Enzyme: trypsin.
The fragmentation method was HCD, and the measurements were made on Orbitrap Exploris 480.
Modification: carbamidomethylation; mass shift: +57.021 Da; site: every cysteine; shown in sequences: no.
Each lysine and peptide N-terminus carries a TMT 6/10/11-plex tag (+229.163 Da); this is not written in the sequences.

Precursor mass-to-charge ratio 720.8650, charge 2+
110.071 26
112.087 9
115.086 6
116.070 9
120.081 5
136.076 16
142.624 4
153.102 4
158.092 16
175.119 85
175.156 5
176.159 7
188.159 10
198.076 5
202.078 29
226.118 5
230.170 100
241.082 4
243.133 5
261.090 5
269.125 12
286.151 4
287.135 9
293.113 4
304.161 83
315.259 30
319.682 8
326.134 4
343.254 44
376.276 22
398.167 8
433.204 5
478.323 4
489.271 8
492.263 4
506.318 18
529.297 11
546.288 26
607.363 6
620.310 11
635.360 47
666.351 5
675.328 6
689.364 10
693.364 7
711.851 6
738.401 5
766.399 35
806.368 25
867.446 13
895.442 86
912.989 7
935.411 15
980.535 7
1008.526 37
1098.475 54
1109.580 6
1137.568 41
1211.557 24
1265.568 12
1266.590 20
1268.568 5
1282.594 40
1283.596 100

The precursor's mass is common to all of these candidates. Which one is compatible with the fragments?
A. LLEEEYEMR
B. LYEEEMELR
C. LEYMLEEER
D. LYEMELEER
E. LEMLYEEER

D = LYEMELEER.

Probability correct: 99%
Peak annotations:
112.087	imm(R-NH3)
136.076	imm(Y)
158.092	y1-NH3
175.119	y1
230.170	whole tag
243.133	internal EL
261.090	internal EM
286.151	y2-H2O
287.135	y2-NH3
293.113	internal YE
304.161	y2
315.259	a1
343.254	b1
433.204	y3
478.323	a2
506.318	b2
546.288	y4
607.363	a3
635.360	b3
675.328	y5
738.401	a4
766.399	b4
806.368	y6
867.446	a5
895.442	b5
935.411	y7
980.535	a6
1008.526	b6
1098.475	y8
1109.580	a7
1137.568	b7